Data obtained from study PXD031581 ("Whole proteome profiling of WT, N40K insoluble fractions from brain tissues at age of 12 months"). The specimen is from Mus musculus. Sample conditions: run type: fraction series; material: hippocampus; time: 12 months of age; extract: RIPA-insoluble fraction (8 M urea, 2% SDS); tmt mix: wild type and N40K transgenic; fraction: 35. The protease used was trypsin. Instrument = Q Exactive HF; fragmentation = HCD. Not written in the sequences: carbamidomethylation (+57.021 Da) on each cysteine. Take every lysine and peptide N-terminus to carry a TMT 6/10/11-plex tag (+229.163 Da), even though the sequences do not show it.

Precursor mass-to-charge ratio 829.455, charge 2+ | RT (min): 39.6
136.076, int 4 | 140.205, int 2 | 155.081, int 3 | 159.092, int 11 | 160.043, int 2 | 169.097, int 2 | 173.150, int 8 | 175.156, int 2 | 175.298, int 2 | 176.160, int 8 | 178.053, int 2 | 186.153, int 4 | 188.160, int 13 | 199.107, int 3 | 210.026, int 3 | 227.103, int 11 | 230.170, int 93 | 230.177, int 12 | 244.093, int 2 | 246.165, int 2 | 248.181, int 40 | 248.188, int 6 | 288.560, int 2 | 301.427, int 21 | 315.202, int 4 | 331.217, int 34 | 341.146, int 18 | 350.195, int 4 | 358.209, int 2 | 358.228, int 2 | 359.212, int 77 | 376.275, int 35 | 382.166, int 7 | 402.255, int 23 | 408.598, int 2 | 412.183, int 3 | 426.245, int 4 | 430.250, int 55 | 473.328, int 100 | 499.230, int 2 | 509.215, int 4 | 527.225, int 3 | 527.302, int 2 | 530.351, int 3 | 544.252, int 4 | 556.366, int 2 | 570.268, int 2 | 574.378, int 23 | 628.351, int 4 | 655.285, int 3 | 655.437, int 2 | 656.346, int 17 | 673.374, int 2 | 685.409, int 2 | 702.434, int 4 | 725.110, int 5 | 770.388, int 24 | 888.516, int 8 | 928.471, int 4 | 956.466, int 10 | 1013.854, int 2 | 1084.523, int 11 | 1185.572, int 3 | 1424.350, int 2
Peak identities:
y1	376.275
y2	473.328
y3	574.378
y4	702.434
y5	888.516
b1	359.212
b2	430.250
b3	527.302
b4	656.346
b5	770.388
b6	956.466
b7	1084.523
b8	1185.572
y3-H2O	556.366
y4-NH3	685.409
a1	331.217
a2	402.255
a4	628.351
a6	928.471
int. AP	169.097
int. TP	199.107
int. PE	227.103
int. EN	244.093
int. PEN	341.146
int. APEN	412.183
int. PENW	527.225
int. PENWQ	655.285
immonium W	159.092
intact tag	230.170
Top hit: EAPENWQTPK
Est. probability: 99%
Modified residues: only the fixed ones | Bonds covered: 9 of 9 | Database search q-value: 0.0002 | Protein match: Small ribosomal subunit protein mS38 (Aurkaip1, Q9DCJ7) | Residues: 185-194 | Order not fixed by the main ion series: none